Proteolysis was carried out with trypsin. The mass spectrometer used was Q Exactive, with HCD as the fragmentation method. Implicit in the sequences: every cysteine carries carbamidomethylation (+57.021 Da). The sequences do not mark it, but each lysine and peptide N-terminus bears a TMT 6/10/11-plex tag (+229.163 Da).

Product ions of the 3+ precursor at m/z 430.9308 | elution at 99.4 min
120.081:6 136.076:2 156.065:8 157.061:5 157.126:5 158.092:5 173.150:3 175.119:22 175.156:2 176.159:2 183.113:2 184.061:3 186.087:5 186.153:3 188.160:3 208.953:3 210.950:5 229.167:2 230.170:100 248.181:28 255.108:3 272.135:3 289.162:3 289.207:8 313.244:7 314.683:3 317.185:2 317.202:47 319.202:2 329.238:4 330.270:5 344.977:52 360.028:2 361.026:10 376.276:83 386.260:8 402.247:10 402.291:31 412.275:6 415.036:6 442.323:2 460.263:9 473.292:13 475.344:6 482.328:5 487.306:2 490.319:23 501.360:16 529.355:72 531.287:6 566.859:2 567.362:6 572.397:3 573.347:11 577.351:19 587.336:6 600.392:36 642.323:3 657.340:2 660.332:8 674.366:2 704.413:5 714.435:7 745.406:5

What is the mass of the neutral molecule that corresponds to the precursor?
Neutral mass = 3 × (m/z − 1.00728) = 1289.771 Da.

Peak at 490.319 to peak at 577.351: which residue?
gap=87.032; residue=serine (S); residue mass=87.032

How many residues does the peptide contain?
Number of residues: 8.

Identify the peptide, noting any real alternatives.
SIVANSNK (99%)

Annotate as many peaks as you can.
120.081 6 unknown
136.076 2 unknown
156.065 8 unknown
157.061 5 unknown
157.126 5 unknown
158.092 5 AN-28 internal
173.150 3 unknown
175.119 22 unknown
175.156 2 unknown
176.159 2 unknown
183.113 2 unknown
184.061 3 unknown
186.087 5 AN internal
186.153 3 unknown
188.160 3 unknown
208.953 3 unknown
210.950 5 unknown
229.167 2 unknown
230.170 100 intact tag
248.181 28 unknown
255.108 3 unknown
272.135 3 unknown
289.162 3 unknown
289.207 8 a1
313.244 7 unknown
314.683 3 unknown
317.185 2 unknown
317.202 47 b1
319.202 2 unknown
329.238 4 unknown
330.270 5 unknown
344.977 52 unknown
360.028 2 unknown
361.026 10 unknown
376.276 83 y1
386.260 8 unknown
402.247 10 unknown
402.291 31 a2
412.275 6 b2-18
415.036 6 unknown
442.323 2 unknown
460.263 9 unknown
473.292 13 y2-17
475.344 6 unknown
482.328 5 unknown
487.306 2 unknown
490.319 23 y2
501.360 16 a3
529.355 72 b3
531.287 6 unknown
566.859 2 unknown
567.362 6 unknown
572.397 3 a4
573.347 11 unknown
577.351 19 y3
587.336 6 unknown
600.392 36 b4
642.323 3 unknown
657.340 2 unknown
660.332 8 unknown
674.366 2 y4-17
704.413 5 unknown
714.435 7 b5
745.406 5 y5-17

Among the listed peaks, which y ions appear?
y1, y2 and y3.

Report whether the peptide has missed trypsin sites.
Missed sites: 0.

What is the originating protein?
WASH complex subunit 5 (WASHC5, Q12768), residues 921 to 928.